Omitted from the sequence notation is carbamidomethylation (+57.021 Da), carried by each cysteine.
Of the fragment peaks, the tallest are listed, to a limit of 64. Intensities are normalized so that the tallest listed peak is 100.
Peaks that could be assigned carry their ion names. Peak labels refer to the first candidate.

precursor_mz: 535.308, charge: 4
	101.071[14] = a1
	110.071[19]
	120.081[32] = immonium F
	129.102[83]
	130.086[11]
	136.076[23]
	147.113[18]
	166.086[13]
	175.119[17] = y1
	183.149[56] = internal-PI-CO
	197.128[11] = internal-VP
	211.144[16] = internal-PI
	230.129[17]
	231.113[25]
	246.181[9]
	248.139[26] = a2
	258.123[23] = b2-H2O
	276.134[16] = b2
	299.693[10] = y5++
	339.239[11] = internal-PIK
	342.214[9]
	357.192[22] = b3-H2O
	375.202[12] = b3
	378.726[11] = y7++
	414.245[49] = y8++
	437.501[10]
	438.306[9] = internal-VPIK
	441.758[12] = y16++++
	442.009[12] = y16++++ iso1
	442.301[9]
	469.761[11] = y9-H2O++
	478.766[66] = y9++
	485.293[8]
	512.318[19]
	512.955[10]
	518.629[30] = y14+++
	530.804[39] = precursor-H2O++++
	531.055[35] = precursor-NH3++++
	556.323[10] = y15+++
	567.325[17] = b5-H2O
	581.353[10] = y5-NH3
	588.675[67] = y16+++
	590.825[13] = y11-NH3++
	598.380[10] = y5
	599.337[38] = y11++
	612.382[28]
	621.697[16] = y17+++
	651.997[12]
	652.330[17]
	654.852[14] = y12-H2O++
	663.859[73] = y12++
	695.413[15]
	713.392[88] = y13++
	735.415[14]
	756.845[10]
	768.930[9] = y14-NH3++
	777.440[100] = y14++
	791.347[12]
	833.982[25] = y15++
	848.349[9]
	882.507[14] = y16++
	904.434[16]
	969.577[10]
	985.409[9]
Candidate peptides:
#1 QFVPIKVEQIEAGTPGRLR	very strong
Mods: none | Chemical formula: C96H160N28O27 | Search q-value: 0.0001 | From protein: Thioredoxin reductase 1, cytoplasmic (TXNRD1, Q16881) | Location: 400-418 | Protein's organism: Homo sapiens

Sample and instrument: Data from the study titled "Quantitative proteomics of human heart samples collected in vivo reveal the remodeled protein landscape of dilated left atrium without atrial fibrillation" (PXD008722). Organism(s): Homo sapiens. The sample: material: right atrium biopsy; clinical group: mitral valve regurgitation; fraction: 5. Protein digestion was performed with trypsin. The measurements used Q Exactive as the mass spectrometer and HCD for fragmentation.